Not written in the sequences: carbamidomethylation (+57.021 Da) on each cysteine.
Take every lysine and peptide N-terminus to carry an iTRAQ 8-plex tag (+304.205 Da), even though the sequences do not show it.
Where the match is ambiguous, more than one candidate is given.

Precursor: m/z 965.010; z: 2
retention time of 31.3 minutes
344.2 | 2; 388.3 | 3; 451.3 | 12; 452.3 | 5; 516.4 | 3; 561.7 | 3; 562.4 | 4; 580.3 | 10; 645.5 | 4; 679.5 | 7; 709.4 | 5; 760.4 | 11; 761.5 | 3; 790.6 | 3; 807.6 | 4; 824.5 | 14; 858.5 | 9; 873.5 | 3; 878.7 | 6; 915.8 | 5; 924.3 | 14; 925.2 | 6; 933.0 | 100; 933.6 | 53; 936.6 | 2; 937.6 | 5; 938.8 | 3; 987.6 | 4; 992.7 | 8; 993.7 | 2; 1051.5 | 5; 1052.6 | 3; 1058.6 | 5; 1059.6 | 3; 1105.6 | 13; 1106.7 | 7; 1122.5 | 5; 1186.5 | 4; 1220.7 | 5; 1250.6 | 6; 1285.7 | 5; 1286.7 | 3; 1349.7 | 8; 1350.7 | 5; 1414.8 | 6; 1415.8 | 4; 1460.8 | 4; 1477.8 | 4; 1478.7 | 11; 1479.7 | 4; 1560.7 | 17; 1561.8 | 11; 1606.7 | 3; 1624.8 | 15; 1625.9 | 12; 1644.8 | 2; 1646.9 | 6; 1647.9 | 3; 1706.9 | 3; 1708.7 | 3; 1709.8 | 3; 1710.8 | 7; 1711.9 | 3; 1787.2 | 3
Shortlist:
1. M(+15.99)QEDLNAQVEK - confident, 99%
Formula: C67[13C]14H137N21[15N]2O28S
Theoretical neutral mass: 1928.0135 Da
Intensity explained: 24%
Residues whose order the peaks leave open: Q2-E3, V9-E10
Interpreted peaks: 451.3 y1; 580.3 b2 or y2; 679.5 y3; 709.4 b3; 807.6 y4; 824.5 b4; 992.7 y6; 993.7 y6 isotope; 1051.5 b6; 1052.6 b6 isotope; 1105.6 y7; 1106.7 y7 isotope; 1122.5 b7; 1220.7 y8; 1250.6 b8; 1477.8 y10; 1478.7 b10; 1479.7 b10 isotope

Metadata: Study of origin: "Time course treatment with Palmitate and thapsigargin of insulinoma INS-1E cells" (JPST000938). Sample organism: Rattus rattus. The sample: material: INS-1E insulinoma cells; strain: INS-1E. Digestion of the proteins employed trypsin. Measured on LTQ Orbitrap Velos (CID). Fragment masses are of low resolution, good to about 0.5 m/z.